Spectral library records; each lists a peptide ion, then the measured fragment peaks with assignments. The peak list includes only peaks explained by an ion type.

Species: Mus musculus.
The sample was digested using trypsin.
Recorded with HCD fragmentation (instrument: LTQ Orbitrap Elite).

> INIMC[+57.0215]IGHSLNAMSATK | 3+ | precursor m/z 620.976
```
129.102 ; intensité 44 "y1-H2O"
130.086 ; intensité 10 "y1-NH3"
147.113 ; intensité 28 "y1"
200.139 ; intensité 29 "a2"
211.108 ; intensité 22 "b2-NH3"
217.137 ; intensité 52 "int IM-CO"
228.134 ; intensité 100 "b2"
245.132 ; intensité 19 "int IM"
248.160 ; intensité 17 "y2"
292.079 ; intensité 12 "int MC[+57.0215]"
341.219 ; intensité 14 "b3"
405.163 ; intensité 13 "int IMC[+57.0215]"
406.229 ; intensité 15 "y4"
558.776 ; intensité 17 "y11^2+"
615.317 ; intensité 14 "y12^2+"
686.826 ; intensité 10 "y13-NH3^2+"
695.334 ; intensité 51 "y13^2+"
722.348 ; intensité 14 "y7"
751.851 ; intensité 11 "y14-H2O^2+"
760.853 ; intensité 65 "y14^2+"
808.391 ; intensité 39 "y15-H2O^2+"
817.397 ; intensité 49 "y15^2+"
874.417 ; intensité 46 "y16^2+"
922.462 ; intensité 30 "y9"
1059.525 ; intensité 12 "y10"
1116.541 ; intensité 31 "y11"
```
Confidence: near certain

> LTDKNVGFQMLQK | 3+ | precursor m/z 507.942
```
120.081 ; intensité 85 "imm. F"
129.103 ; intensité 100 "y1-H2O"
147.113 ; intensité 50 "y1"
187.145 ; intensité 71 "a2"
215.140 ; intensité 41 "b2"
258.146 ; intensité 36 "y2-NH3"
275.172 ; intensité 31 "y2"
388.256 ; intensité 29 "y3"
519.296 ; intensité 57 "y4"
630.330 ; intensité 34 "y5-NH3"
654.344 ; intensité 35 "y11^2+"
696.354 ; intensité 27 "y12-NH3^2+"
704.864 ; intensité 86 "y12^2+"
728.392 ; intensité 33 "b7"
794.422 ; intensité 33 "y6"
851.442 ; intensité 78 "y7"
1064.547 ; intensité 30 "y9"
```
Confidence: near certain

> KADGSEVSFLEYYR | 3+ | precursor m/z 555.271
```
120.081 ; intensité 65 "imm. F"
136.076 ; intensité 11 "imm. Y"
175.119 ; intensité 13 "y1"
207.113 ; intensité 14 "int SF-CO"
215.139 ; intensité 5 "int LE-CO"
233.165 ; intensité 9 "int FL-CO"
235.108 ; intensité 6 "int SF"
243.134 ; intensité 7 "int LE"
261.159 ; intensité 6 "int FL"
321.158 ; intensité 5 "y2-NH3"
338.183 ; intensité 12 "y2"
372.190 ; intensité 7 "b4"
378.680 ; intensité 10 "b8-H2O^2+"
387.685 ; intensité 7 "b8^2+"
501.246 ; intensité 47 "y3"
570.253 ; intensité 5 "b6-H2O"
588.263 ; intensité 38 "b6"
612.279 ; intensité 7 "y4-H2O"
630.288 ; intensité 100 "y4"
659.336 ; intensité 5 "a7"
687.331 ; intensité 24 "b7"
743.373 ; intensité 66 "y5"
756.353 ; intensité 32 "b8-H2O"
774.363 ; intensité 27 "b8"
890.440 ; intensité 23 "y6"
903.421 ; intensité 7 "b9-H2O"
921.432 ; intensité 35 "b9"
977.472 ; intensité 24 "y7"
```
Confidence: near certain

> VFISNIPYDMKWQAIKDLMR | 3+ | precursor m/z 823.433
```
120.081 ; intensité 23 "imm. F"
136.075 ; intensité 27 "imm. Y"
175.119 ; intensité 7 "y1"
183.149 ; intensité 7 "int IP-CO"
201.123 ; intensité 7 "int IS"
202.082 ; intensité 13 "int SN"
211.143 ; intensité 7 "int IP"
219.149 ; intensité 39 "a2"
247.144 ; intensité 45 "b2"
315.166 ; intensité 13 "int ISN"
376.151 ; intensité 13 "int PYD"
419.244 ; intensité 9 "y3"
561.305 ; intensité 8 "b5"
635.288 ; intensité 7 "int PYDMK"
662.365 ; intensité 6 "y5"
674.386 ; intensité 7 "b6"
710.383 ; intensité 7 "y11^2+"
710.885 ; intensité 8 "y11^2+ isotope"
897.955 ; intensité 100 "y14^2+"
954.496 ; intensité 12 "y15^2+"
954.998 ; intensité 15 "y15^2+ isotope"
974.541 ; intensité 11 "y8"
1011.519 ; intensité 8 "y16^2+"
1055.034 ; intensité 28 "y17^2+"
1111.575 ; intensité 17 "y18^2+"
1160.621 ; intensité 20 "y9"
```
Confidence: near certain